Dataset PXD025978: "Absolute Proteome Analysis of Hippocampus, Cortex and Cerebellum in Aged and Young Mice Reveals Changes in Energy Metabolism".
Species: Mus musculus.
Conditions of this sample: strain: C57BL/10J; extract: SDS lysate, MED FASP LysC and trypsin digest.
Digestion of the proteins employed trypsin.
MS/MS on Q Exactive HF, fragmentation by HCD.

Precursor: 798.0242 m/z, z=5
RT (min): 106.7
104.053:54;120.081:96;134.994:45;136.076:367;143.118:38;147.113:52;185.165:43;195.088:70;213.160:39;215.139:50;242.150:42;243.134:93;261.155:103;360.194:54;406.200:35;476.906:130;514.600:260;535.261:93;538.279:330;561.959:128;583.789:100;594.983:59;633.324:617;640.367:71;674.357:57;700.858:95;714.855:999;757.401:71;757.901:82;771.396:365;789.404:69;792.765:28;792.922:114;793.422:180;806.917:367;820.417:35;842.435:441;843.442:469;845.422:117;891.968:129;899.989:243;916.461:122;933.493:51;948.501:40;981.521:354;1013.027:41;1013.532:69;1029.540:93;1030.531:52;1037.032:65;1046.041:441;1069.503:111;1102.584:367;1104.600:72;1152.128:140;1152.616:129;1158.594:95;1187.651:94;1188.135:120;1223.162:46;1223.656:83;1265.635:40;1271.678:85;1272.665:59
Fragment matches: y1 +K 147.113, y2 +N 261.155, y6 674.357, y8 +GN 845.422, y9 +A 916.461, y10 +L 1029.540, y11 +E 1158.594, y12 +L 1271.678, y14²⁺ +EI 757.401, y15²⁺ +A 792.922, y16²⁺ +T 843.442, y17²⁺ +L 899.989, y18²⁺ +Y 981.521, y19²⁺ +E 1046.041, y20²⁺ +L 1102.584, y21²⁺ +V 1152.128, y23²⁺ +AA 1223.162, b2 +GH 195.088, b11²⁺ 535.261, b12²⁺ +P 583.789, b13 +V 1265.635, b13²⁺ 633.324, b14²⁺ +Y 714.855, b14³⁺ 476.906, b15²⁺ +L 771.396, b15³⁺ 514.600, b16²⁺ +A 806.917, b16³⁺ 538.279, b17²⁺ +A 842.435, b17³⁺ 561.959, b18²⁺ +V 891.968, b18³⁺ 594.983, b19²⁺ +L 948.501, b20²⁺ +E 1013.027, y19-H2O²⁺ 1037.032, int. VL-CO 185.165, int. VL 213.160, int. LT 215.139, int. AAV 242.150, int. LE 243.134, int. PVY 360.194, int. LEY 406.200, Imm-Y 136.076, y14²⁺+i 757.901, y15²⁺+i 793.422, b20²⁺+i 1013.532, y23²⁺+i 1223.656
What it could be: {"GHYAERVGAGAPVYLAAVLEYLTAEILELAGNAARDNK": "99%"}
Chemical formula: C178H281N49O55
Calculated monoisotopic mass: 3985.0698 Da
Error: +3.7 ppm
Explained intensity: 87%
Protein match: Histone H2AX (H2ax, P27661)
Position in protein: 38-75
Organism: Mus musculus
Observed mass: 3985.085 Da
Residues whose order the peaks leave open: G1-H2, Y3-A11, E25-I26, G31-N32, A33-D36